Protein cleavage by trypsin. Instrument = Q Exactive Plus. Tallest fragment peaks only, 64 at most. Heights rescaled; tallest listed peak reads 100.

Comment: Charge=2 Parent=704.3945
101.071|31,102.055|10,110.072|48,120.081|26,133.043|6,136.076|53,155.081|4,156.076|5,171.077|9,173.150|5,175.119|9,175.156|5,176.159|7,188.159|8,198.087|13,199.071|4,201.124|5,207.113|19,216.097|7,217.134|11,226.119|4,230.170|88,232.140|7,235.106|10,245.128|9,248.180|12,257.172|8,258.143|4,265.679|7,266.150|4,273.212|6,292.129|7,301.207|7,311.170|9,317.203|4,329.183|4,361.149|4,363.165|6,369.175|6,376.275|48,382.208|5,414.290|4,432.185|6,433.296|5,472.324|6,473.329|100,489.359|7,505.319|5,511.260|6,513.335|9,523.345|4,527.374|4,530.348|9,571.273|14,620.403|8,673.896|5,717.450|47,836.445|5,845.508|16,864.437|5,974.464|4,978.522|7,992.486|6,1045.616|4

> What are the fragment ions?
376.275 y1 +K(+229.16), 473.329 y2 +P, 620.403 y3 +F, 717.450 y4 +P, 845.508 y6 +GA, 1045.616 y8 +SL, 235.106 b2 +AY, 363.165 b3 +Q, 432.185 b4-H2O, 207.113 a2, 198.087 int(QS-H2O), 201.124 int(SL), 216.097 int(QS), 217.134 int(PF-CO), 226.119 int(GAP), 245.128 int(PF), 258.143 int(SLG), 292.129 int(YQ), 311.170 int(QSL-H2O), 329.183 int(QSL), 101.071 Imm-Q, 120.081 Imm-F, 136.076 Imm-Y, 230.170 whole tag

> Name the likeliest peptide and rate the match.
AYQSLGAPFPK(+229.16)
How sure: very strong, 99%

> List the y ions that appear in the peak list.
y1, y2, y3, y4, y6 and y8.

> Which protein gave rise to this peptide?
VGF nerve growth factor inducible (VGF, A0A8I3MBU3), residues 269 to 279.

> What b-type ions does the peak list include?
b2 and b3.

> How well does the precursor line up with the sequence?
We calculate m/z 704.3953, so the error is -1.2 ppm.